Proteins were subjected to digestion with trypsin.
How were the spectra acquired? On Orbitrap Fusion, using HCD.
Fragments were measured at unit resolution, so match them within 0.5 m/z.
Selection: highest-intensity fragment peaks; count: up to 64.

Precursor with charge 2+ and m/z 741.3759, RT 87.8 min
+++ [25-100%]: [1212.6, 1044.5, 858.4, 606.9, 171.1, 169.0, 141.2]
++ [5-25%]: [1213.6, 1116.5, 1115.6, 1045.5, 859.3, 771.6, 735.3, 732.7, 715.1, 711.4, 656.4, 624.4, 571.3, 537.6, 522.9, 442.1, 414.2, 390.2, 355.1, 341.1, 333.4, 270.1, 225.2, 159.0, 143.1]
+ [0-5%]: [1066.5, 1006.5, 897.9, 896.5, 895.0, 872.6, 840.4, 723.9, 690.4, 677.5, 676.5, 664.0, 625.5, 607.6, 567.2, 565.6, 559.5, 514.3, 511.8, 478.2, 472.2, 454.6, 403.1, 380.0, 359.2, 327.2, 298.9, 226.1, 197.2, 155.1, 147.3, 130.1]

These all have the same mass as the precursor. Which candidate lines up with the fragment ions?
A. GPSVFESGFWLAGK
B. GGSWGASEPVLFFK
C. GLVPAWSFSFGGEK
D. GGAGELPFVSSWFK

C, namely GLVPAWSFSFGGEK. The b and y ions that match come to 6 for A, 2 for B, 16 for C and 2 for D.

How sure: 99%
Interpreted peaks: 130.1: y1-17, 143.1: a2, 159.0: W immonium, 171.1: b2, 270.1: b3, 390.2: y4, 522.9: y9^2, 606.9: y11^2, 624.4: y6 or b6, 656.4: y12^2, 711.4: b7, 732.7: p-18^2, 771.6: y7, 858.4: y8, 859.3: y8 13C, 1044.5: y9, 1045.5: y9 13C, 1115.6: y10, 1116.5: y10 13C, 1212.6: y11, 1213.6: y11 13C